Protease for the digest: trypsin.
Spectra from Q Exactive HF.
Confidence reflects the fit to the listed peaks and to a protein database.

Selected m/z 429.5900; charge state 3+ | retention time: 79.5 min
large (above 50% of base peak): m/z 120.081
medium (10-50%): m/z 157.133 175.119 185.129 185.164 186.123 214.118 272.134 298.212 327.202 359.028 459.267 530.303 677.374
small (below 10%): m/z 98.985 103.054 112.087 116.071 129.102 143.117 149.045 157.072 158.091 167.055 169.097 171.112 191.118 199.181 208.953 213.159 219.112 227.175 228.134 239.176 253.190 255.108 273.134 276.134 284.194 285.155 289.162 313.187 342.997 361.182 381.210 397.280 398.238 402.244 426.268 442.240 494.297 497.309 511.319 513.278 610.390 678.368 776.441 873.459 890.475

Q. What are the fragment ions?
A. y1 = 175.119, y2 = 289.162, y3 = 402.244, y4 = 459.267, y5 = 530.303, y6 = 677.374, y7 = 776.441, y8 = 890.475, b2 = 185.129, b3 = 298.212, b4 = 397.280, b5 = 511.319, b6 = 610.390, y1-NH3 = 158.091, y2-NH3 = 272.134, y4-NH3 = 442.240, y5-NH3 = 513.278, y8-NH3 = 873.459, b5-NH3 = 494.297, a2 = 157.133, int. GI-CO = 143.117, int. GI = 171.112, int. LV-CO = 185.164, int. VN-CO = 186.123, int. FA-CO = 191.118, int. IL-CO = 199.181, int. LV = 213.159, int. VN = 214.118, int. FA = 219.112, int. IL = 227.175, int. IN = 228.134, int. FAG = 276.134, int. GIN = 285.155, int. VNV = 313.187, int. LVN = 327.202, int. LVNV = 426.268, imm R-NH3 = 112.087, imm F = 120.081

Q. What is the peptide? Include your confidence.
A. AILVNVFAGINR [99%]

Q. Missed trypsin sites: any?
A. Count: 0.

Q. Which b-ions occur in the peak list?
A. b2, b3, b4, b5 and b6.

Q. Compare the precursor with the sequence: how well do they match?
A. Computed m/z 429.5908, giving -1.9 ppm error.